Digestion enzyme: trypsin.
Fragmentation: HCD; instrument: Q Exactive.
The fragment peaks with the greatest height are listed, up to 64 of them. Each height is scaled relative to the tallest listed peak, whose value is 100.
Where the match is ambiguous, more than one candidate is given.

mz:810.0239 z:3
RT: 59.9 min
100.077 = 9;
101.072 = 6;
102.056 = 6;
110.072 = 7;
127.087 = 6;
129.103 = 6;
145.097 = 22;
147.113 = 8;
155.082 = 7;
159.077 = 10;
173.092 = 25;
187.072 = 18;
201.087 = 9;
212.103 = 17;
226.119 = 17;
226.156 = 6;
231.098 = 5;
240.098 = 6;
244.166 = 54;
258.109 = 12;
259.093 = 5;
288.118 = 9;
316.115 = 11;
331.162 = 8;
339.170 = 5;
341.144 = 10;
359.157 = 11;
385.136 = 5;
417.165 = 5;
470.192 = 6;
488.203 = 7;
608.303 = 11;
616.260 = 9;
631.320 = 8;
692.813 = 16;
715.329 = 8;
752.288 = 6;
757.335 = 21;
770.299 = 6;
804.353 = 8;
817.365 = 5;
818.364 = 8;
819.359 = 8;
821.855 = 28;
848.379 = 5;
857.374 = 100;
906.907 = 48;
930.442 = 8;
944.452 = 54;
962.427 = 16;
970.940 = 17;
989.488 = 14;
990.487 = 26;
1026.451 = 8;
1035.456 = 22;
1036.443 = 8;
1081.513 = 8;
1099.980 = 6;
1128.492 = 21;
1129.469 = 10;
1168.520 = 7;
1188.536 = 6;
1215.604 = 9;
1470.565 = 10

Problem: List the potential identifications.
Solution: ATGEEQVAEESESHPSEGMAQPK
Reliability: firm
Competing matches: nothing close

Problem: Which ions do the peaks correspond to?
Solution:
| m/z | ion |
|---|---|
| 147.113 | y1 |
| 244.166 | y2 |
| 631.320 | y6 |
| 944.452 | y9 |
| 1081.513 | y10 |
| 692.813 | y13^2+ |
| 757.335 | y14^2+ |
| 821.855 | y15^2+ |
| 857.374 | y16^2+ |
| 906.907 | y17^2+ |
| 970.940 | y18^2+ |
| 1035.456 | y19^2+ |
| 1099.980 | y20^2+ |
| 1128.492 | y21^2+ |
| 173.092 | b2 |
| 359.157 | b4 |
| 488.203 | b5 |
| 616.260 | b6 |
| 715.329 | b7 |
| 129.103 | y1-18 |
| 226.156 | y2-18 |
| 962.427 | y18-17^2+ |
| 155.082 | b2-18 |
| 212.103 | b3-18 |
| 341.144 | b4-18 |
| 470.192 | b5-18 |
| 145.097 | a2 |
| 331.162 | a4 |
| 804.353 | precursor-17^3+ |
| 159.077 | internal TG |
| 187.072 | internal GE |
| 201.087 | internal AE |
| 226.119 | internal QP |
| 231.098 | internal EE-28 |
| 240.098 | internal EQ-18 |
| 258.109 | internal EQ |
| 259.093 | internal EE |
| 288.118 | internal TGE |
| 316.115 | internal GEE |
| 417.165 | internal TGEE |
| 101.072 | imm(Q) |
| 102.056 | imm(E) |
| 110.072 | imm(H) |

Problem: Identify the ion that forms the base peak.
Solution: The peak at m/z 857.374 belongs to y16^2+, i.e. the last 16 residues (AEESESHPSEGMAQPK), charge 2+.

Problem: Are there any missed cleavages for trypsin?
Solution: The peptide contains none.